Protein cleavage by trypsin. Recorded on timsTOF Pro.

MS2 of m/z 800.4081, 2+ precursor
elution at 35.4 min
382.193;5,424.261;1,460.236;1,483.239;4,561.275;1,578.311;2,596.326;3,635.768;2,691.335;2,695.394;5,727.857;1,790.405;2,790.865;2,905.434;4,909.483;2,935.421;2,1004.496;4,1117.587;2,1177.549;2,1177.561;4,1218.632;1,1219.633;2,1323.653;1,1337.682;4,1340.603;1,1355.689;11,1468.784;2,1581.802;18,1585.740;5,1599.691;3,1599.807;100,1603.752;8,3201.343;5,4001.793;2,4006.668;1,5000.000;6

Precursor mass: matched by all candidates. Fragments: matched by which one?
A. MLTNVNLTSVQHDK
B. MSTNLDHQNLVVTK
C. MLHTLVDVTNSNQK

C, i.e. MLHTLVDVTNSNQK. Count the b and y ions that match: 2 for A, 1 for B and 13 for C.

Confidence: confident
Matched peaks: [(691.335, "y6"), (790.405, "y7"), (905.434, "y8"), (1004.496, "y9"), (1117.587, "y10"), (1218.632, "y11"), (1355.689, "y12"), (1468.784, "y13"), (382.193, "b3"), (483.239, "b4"), (596.326, "b5"), (695.394, "b6"), (909.483, "b8"), (1337.682, "y12-H2O"), (578.311, "b5-H2O")]